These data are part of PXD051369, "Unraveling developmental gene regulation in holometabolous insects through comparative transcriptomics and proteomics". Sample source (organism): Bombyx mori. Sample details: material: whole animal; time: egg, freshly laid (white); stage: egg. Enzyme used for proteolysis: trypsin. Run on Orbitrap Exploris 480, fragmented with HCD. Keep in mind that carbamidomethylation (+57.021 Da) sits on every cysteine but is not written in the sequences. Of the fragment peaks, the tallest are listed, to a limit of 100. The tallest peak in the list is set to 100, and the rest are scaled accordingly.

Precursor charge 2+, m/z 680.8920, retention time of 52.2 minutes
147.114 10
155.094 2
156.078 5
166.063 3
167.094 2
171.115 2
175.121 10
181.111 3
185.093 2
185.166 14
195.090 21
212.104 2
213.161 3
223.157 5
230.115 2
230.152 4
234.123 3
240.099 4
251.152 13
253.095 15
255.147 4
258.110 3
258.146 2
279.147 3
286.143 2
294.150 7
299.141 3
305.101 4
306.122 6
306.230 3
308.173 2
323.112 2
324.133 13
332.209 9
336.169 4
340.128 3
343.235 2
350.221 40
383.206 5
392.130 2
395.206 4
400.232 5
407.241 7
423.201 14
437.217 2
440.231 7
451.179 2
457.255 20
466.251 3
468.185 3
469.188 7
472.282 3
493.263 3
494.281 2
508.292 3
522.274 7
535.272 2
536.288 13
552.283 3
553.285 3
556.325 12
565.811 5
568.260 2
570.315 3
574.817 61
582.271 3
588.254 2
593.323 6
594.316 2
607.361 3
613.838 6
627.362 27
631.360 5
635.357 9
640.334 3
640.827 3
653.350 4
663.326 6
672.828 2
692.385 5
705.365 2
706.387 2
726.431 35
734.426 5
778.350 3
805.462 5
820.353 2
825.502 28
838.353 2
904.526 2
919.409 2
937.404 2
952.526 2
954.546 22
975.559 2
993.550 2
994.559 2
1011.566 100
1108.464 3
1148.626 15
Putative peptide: VLHGEVVAVGPGAR - 99%
Chemical formula: C60H101N19O17
Precursor error: +5.3 ppm
Backbone bonds with an ion: 11 of 13
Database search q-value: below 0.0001
Source protein: 10 kDa heat shock protein, mitochondrial (A0A8R2ARM1)
Taxon: Bombyx mori
Measured neutral mass: 1359.769 Da
Order taken from the database: P11-A13
What each peak is:
y1 +R	175.121
y4 +PGA	400.232
y5 +G	457.255
y6 +V	556.325
y7 +A	627.362
y8 +V	726.431
y9 +V	825.502
y10 +E	954.546
y11 +G	1011.566
y12 +H	1148.626
y12^2+	574.817
y13^2+ +L	631.360
b2 +VL	213.161
b3 +H	350.221
b4 +G	407.241
b5 +E	536.288
b6 +V	635.357
b7 +V	734.426
b8 +A	805.462
b9 +V	904.526
y4-NH3	383.206
y5-NH3	440.231
y11-H2O	993.550
y12-H2O^2+	565.811
b3-H2O	332.209
a2	185.166
a5	508.292
a6	607.361
internal-HG-CO	167.094
internal-VA	171.115
internal-HG	195.090
internal-GPG	212.104
internal-LH-CO	223.157
internal-LH	251.152
internal-GEV	286.143
internal-HGE-H2O	306.122
internal-LHG	308.173
internal-HGE	324.133
internal-HGEV	423.201
internal-LHGE	437.217
y11-H2O isotope	994.559